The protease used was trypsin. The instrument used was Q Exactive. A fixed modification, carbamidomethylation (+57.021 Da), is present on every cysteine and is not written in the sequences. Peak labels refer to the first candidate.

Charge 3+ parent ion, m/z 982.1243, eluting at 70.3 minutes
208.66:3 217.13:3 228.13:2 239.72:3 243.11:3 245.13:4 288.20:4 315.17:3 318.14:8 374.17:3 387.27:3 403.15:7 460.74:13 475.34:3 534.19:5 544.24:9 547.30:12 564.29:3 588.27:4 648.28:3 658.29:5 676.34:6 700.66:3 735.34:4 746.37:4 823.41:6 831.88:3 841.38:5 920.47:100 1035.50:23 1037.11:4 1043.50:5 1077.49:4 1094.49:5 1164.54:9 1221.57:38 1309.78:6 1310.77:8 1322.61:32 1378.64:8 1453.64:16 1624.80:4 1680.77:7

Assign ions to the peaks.
| m/z | ion |
|---|---|
| 288.20 | y2 +IR |
| 387.27 | y3 +V |
| 547.30 | y4 +C |
| 676.34 | y5 +E |
| 823.41 | y6 +F |
| 920.47 | y7 +P |
| 460.74 | y7(2+) |
| 1035.50 | y8 +D |
| 1164.54 | y9 +E |
| 1221.57 | y10 +G |
| 1322.61 | y11 +T |
| 1453.64 | y12 +M |
| 1680.77 | y15 +GGL |
| 1094.49 | b10 |
| 1378.64 | b14 |
| 831.88 | y15-H2O(2+) |
| 318.14 | b3-H2O |
| 217.13 | int(FP-CO) |
| 245.13 | int(FP) |
| 374.17 | int(PFE) |
| 403.15 | int(TGED) |
| 544.24 | int(PSMLD) |
| 658.29 | int(PSMLDN) |

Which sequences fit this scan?
STFPSMLDNTVAGGLMTGEDPFECVIR
Estimated probability: 0.99

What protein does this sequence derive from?
Nudix hydrolase domain-containing protein (FUG_LOCUS72753, A0A4E9EAW1, Gibberella zeae), residues 237 to 263.

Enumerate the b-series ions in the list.
b10 and b14.

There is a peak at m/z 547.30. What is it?
mz=547.30; ion=y4; description=the last 4 residues (CVIR), charge 1+

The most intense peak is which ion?
m/z 920.47 = y7; the last 7 residues (PFECVIR), charge 1+.